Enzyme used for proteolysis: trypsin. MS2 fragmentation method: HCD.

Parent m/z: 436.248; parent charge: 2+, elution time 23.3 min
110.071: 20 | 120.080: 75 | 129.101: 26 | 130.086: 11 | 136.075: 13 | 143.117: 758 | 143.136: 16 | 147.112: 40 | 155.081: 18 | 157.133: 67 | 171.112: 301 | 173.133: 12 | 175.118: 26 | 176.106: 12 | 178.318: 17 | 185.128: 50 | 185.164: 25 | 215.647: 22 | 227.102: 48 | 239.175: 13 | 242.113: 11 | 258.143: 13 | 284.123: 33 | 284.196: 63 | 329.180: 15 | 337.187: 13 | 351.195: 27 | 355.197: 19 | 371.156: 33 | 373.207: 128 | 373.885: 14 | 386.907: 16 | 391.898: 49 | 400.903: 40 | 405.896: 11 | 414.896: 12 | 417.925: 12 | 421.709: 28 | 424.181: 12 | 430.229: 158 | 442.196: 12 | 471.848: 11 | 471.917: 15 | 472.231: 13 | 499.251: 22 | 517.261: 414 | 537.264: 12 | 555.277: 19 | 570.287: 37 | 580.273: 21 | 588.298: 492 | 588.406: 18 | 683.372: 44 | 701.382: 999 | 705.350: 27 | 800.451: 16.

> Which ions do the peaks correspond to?
y1-H2O+ (129.101) | y1-NH3+ (130.086) | a2+ (143.117) | y1+ (147.112) | internal GP (155.081) | internal LA-CO (157.133) | b2+ (171.112) | internal LA (185.128) | internal PE (227.102) | internal SGP (242.113) | y2-H2O+ (258.143) | internal GPE (284.123) | b3+ (284.196) | internal LASG (329.180) | y7++ (351.195) | y3-H2O+ (355.197) | internal SGPE (371.156) | y3+ (373.207) | y4+ (430.229) | y5-H2O+ (499.251) | y5+ (517.261) | y6-H2O+ (570.287) | y6+ (588.298) | y7-H2O+ (683.372) | y7+ (701.382) | y8+ (800.451)

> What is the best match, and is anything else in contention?
AVLASGPEK, confident, 99%

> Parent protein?
RHTO0S07e03048g1_1 (RHTO0S_07e03048g, A0A061AYF5, Rhodotorula toruloides), residues 72 to 80 (not unique: other genes encoding it, 1).